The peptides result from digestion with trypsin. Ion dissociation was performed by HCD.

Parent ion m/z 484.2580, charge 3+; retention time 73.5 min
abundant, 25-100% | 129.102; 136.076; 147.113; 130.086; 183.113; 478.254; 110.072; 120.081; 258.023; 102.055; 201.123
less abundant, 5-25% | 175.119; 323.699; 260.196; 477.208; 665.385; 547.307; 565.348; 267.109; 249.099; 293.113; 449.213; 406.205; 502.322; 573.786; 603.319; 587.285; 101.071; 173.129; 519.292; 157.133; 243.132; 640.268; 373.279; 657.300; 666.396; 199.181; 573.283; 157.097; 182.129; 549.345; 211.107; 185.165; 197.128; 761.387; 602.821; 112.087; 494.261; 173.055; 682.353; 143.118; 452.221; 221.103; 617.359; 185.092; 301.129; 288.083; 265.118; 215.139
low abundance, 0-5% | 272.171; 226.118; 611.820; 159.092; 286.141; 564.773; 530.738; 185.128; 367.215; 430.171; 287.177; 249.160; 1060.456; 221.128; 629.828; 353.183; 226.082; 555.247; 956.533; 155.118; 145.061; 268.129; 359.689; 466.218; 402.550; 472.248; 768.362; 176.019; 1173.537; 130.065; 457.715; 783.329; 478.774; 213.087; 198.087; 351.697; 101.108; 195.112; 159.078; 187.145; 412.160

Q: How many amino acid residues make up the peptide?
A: Residue count: 11.

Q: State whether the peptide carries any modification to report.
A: Modifications to report: none.

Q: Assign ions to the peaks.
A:
y1 +K	147.113
y2 +L	260.196
y3 +L	373.279
y3++	187.145
y4 +E	502.322
y5 +Y	665.385
y7 +YK	956.533
y7++	478.774
y8++ +H	547.307
y9++ +E	611.820
y1-H2O	129.102
y1-NH3	130.086
y9-H2O++	602.821
y9-NH3++	603.319
b2-H2O	211.107
b4-H2O	477.208
b5-H2O	640.268
b6-H2O	768.362
b7-H2O++	466.218
b8-H2O	1060.456
b8-H2O++	530.738
b9-H2O	1173.537
b9-H2O++	587.285
a1	102.055
a2	201.123
precursor-H2O+++	478.254
internal EL-CO	215.139
internal EL	243.132
internal EH-H2O	249.099
internal YE-CO	265.118
internal EH	267.109
internal YE	293.113
internal HY	301.129
internal EHY-H2O	412.160
internal EHY	430.171
immonium K	101.108
immonium H	110.072
immonium Y	136.076

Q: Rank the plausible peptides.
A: EVEHYKYELLK (confidence 99%)